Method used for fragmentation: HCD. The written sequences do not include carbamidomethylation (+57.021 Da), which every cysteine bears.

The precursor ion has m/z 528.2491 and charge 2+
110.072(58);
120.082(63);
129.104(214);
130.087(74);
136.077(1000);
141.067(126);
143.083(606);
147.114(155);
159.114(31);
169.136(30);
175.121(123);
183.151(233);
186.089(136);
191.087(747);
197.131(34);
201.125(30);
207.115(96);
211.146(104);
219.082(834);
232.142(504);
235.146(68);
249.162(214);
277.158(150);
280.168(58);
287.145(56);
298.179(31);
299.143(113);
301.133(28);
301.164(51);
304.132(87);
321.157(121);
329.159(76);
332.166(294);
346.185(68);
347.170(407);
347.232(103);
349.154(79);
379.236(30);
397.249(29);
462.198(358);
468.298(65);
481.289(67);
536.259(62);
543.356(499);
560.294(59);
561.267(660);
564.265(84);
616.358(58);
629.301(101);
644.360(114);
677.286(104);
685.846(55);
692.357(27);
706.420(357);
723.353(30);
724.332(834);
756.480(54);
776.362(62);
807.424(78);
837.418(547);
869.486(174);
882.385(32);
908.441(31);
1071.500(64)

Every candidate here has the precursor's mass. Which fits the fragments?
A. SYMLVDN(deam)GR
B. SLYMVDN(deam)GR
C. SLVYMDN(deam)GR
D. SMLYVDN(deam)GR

D. The counts of b and y ions that match are 5 for A, 6 for B, 5 for C and 9 for D.

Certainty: very strong, 99%
Peak assignments:
136.077	imm. Y
175.121	y1
191.087	a2
219.082	b2
232.142	y2
249.162	LY-CO internal
277.158	LY internal
329.159	y3-H2O
332.166	b3
347.170	y3
462.198	y4
561.267	y5
724.332	y6
837.418	y7